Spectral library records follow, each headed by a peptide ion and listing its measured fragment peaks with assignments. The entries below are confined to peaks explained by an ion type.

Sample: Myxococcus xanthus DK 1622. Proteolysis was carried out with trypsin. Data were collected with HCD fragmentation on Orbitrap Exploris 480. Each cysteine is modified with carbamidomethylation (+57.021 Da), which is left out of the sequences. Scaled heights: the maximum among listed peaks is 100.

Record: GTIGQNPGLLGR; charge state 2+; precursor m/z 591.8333
<peaks>
[254.150,22] "b3-H2O+"
[268.167,3] "internal PGL"
[272.163,3] "b3+"
[299.172,8] "internal IGQ"
[300.131,4] "internal GQN"
[306.697,5] "y6++"
[311.173,4] "b4-H2O+"
[328.200,3] "y3-NH3+"
[329.182,7] "b4+"
[345.225,15] "y3+"
[363.717,3] "y7++"
[413.214,4] "internal IGQN"
[439.230,7] "b5-H2O+"
[456.263,2] "y9++"
[457.244,2] "b5+"
[458.310,3] "y4+"
[504.287,5] "y10-NH3++"
[512.798,7] "y10++"
[515.331,8] "y5+"
[553.276,4] "b6-H2O+"
[554.263,3] "b6-NH3+"
[571.288,4] "b6+"
[582.832,5] "precursor-H2O++"
[612.384,100] "y6+"
[726.427,53] "y7+"
[854.485,21] "y8+"
[894.485,10] "y9-NH3+"
[911.507,86] "y9+"
[1024.590,9] "y10+"
</peaks>
Chance of being right: 99%

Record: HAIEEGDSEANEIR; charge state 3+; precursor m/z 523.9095
<peaks>
[266.148,2] "y4++"
[271.177,3] "y2-NH3+"
[288.203,31] "y2+"
[290.641,5] "b5++"
[293.155,3] "y5-NH3++"
[304.177,10] "b3-H2O+"
[319.151,3] "b6++"
[322.187,20] "b3+"
[376.661,2] "b7++"
[399.235,2] "y3-H2O+"
[400.699,3] "y7-H2O++"
[411.175,3] "b8-H2O++"
[417.246,15] "y3+"
[420.183,3] "b8++"
[451.230,30] "b4+"
[475.697,11] "b9-H2O++"
[514.259,6] "y4-NH3+"
[517.911,2] "precursor-H2O+++"
[518.248,3] "precursor-H2O+++ 13C"
[531.289,55] "y4+"
[562.264,5] "b5-H2O+"
[580.273,19] "b5+"
[585.302,9] "y5-NH3+"
[602.327,100] "y5+"
[619.280,6] "b6-H2O+"
[637.297,15] "b6+"
[713.357,7] "y6-H2O+"
[714.350,6] "y6-NH3+"
[731.368,30] "y6+"
[734.308,6] "b7-H2O+"
[752.321,45] "b7+"
[800.391,2] "y7-H2O+"
[818.403,20] "y7+"
[821.342,18] "b8-H2O+"
[839.352,16] "b8+"
[933.422,4] "y8+"
[950.393,5] "b9-H2O+"
[968.396,11] "b9+"
[990.459,2] "y9+"
[1039.438,3] "b10+"
</peaks>
Chance of being right: 99%

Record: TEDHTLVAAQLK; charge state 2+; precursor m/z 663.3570
<peaks>
[253.093,20] "internal DH"
[260.197,50] "y2+"
[271.140,8] "internal AAQ"
[346.125,8] "b3+"
[354.141,7] "internal DHT"
[371.229,12] "y3-NH3+"
[388.256,13] "y3+"
[434.214,8] "b8++"
[455.188,27] "a4+"
[459.293,21] "y4+"
[460.729,4] "b9-H2O++"
[469.733,9] "b9++"
[481.793,27] "y9-H2O++"
[483.183,32] "b4+"
[490.799,48] "y9++"
[530.330,41] "y5+"
[533.764,6] "b10++"
[539.307,30] "y10-H2O++"
[548.312,49] "y10++"
[556.238,6] "a5+"
[584.232,34] "b5+"
[603.829,7] "y11-H2O++"
[612.833,9] "y11++"
[629.399,40] "y6+"
[654.353,100] "precursor-H2O++"
[679.305,17] "b6-H2O+"
[697.313,28] "b6+"
[742.483,55] "y7+"
[768.385,5] "a7+"
[778.373,10] "b7-H2O+"
[796.384,42] "b7+"
[843.531,71] "y8+"
[849.410,8] "b8-H2O+"
[867.422,34] "b8+"
[920.450,7] "b9-H2O+"
[938.459,35] "b9+"
[980.590,13] "y9+"
[1048.508,10] "b10-H2O+"
[1066.518,41] "b10+"
[1095.618,19] "y10+"
[1179.604,13] "b11+"
</peaks>
Chance of being right: 99%

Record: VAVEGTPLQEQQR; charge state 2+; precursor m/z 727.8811
<peaks>
[270.108,3] "internal EGT-H2O"
[270.181,14] "b3+"
[286.140,4] "internal VEG"
[288.118,2] "internal EGT"
[300.156,5] "internal AVE"
[303.178,2] "y2+"
[339.206,1] "internal PLQ"
[357.177,3] "internal AVEG"
[371.232,3] "a4+"
[387.187,4] "internal VEGT"
[399.224,7] "b4+"
[428.252,2] "a5+"
[431.237,5] "y3+"
[441.227,3] "y7-NH3++"
[449.740,14] "y7++"
[456.249,2] "b5+"
[468.243,2] "internal PLQE"
[491.260,2] "y8-H2O++"
[500.266,2] "y8++"
[519.770,4] "y9-H2O++"
[529.300,3] "a6+"
[539.284,9] "b6-H2O+"
[557.294,3] "b6+"
[560.279,9] "y4+"
[584.289,3] "y10-H2O++"
[593.299,2] "y10++"
[633.828,7] "y11-H2O++"
[642.831,3] "y11++"
[669.347,2] "y12-H2O++"
[688.337,9] "y5+"
[718.879,9] "precursor-H2O++"
[801.422,4] "y6+"
[881.453,3] "y7-NH3+"
[898.474,100] "y7+"
[999.521,11] "y8+"
[1038.533,5] "y9-H2O+"
[1056.544,42] "y9+"
[1167.577,7] "y10-H2O+"
[1185.587,30] "y10+"
[1284.658,7] "y11+"
[1355.695,2] "y12+"
</peaks>
Chance of being right: 99%